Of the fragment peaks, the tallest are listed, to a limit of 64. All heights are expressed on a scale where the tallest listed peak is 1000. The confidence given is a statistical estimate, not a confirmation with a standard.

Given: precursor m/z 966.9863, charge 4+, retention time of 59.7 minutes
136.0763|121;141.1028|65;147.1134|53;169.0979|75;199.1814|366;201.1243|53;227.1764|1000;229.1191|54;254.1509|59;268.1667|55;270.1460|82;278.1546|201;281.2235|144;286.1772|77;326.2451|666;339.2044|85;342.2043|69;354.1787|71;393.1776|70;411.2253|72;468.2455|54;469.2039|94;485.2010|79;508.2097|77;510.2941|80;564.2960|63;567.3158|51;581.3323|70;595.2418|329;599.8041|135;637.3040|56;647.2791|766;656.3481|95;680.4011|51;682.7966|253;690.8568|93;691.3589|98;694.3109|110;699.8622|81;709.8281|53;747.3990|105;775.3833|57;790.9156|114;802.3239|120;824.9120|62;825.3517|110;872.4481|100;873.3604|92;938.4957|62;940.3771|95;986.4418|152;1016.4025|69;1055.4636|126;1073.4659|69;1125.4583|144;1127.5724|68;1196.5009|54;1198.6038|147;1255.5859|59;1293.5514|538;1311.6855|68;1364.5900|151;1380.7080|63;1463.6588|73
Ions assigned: {"y1+": 147.1134, "y2+": 278.1546, "y3+": 393.1776, "y4+": 508.2097, "y5+": 595.2418, "y6+": 694.3109, "y7+": 825.3517, "y8+": 940.3771, "y10+": 1125.4583, "y11+": 1196.5009, "y12+": 1293.5514, "y12++": 647.2791, "y13+": 1364.5900, "y13++": 682.7966, "y14+": 1463.6588, "b2+": 227.1764, "b3+": 326.2451, "b11+": 1127.5724, "b12+": 1198.6038, "b13+": 1311.6855, "b14-H2O+": 1380.7080, "a2+": 199.1814, "int AP-CO": 141.1028, "int AP": 169.0979, "int LS": 201.1243, "int VE": 229.1191, "int VPG": 254.1509, "int VAP": 268.1667, "int SVV": 286.1772, "int VAPA": 339.2044, "int LVE": 342.2043, "int PAGQ": 354.1787, "int PAGQD": 469.2039, "int PGNTD": 485.2010, "imm Y": 136.0763}
Shortlist: {"ILVPGNTDSTEALSLSYLVELSVVAPAGQDMVSDDMK": "high, 99%"}
Modified residues: none
Theoretical neutral mass: 3863.9060 Da
Explained intensity: 72%
Observed mass: 3863.916 Da

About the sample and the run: Biological source: Homo sapiens. Cleavage enzyme: trypsin. MS/MS fragmentation: HCD.